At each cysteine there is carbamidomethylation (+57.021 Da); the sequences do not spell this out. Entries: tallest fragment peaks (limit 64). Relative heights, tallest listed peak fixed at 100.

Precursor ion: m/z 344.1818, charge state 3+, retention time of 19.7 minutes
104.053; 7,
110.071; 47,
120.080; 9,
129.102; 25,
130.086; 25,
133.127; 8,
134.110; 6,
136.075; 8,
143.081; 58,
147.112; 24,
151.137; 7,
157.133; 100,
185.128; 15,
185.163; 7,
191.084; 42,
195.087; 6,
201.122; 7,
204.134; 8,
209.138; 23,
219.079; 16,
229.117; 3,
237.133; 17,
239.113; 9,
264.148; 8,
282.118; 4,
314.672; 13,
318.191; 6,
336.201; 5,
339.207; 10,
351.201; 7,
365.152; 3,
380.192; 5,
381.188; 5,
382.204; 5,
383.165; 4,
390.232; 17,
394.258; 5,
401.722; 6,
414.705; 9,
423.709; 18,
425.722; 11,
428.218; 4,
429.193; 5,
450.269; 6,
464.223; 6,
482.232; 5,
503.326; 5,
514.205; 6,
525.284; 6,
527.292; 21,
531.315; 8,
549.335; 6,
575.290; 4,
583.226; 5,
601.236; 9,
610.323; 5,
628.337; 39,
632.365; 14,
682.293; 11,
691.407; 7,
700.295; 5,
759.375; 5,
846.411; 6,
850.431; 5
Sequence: ALSMTHGSVK
Estimated probability: 99%
Calculated mass: 1029.5277 Da
Error: -4.0 ppm
Matched intensity: 59%
Observed mass: 1029.524 Da
Fragment matches: 157.13 -> a2; 110.07 -> immonium H; 191.08 -> internal SM-CO; 628.34 -> y6; 130.09 -> y1-NH3; 129.10 -> y1-H2O; 147.11 -> y1; 527.29 -> y5; 423.71 -> y8++; 390.23 -> y4; 219.08 -> internal SM; 185.13 -> b2; 314.67 -> y6++; 414.71 -> y8-H2O++; 239.11 -> internal TH; 264.15 -> y5++; 201.12 -> internal LS; 104.05 -> immonium M; 195.09 -> internal HG; 846.41 -> y8; 759.38 -> y7; 610.32 -> y6-H2O; 380.19 -> y7++; 381.19 -> internal HGSV; 383.17 -> internal THGS; 282.12 -> internal HGS

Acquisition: The analysed material came from Homo sapiens. Conditions of this sample: extract: whole proteome; method: triplex SILAC (light/medium/heavy), basic reversed-phase fractionation, Q Exactive; silac mix: light lenalidomide 1 uM, medium lenalidomide 10 uM, heavy DMSO; fraction: 22. For digestion, trypsin was used. The fragments were produced by HCD.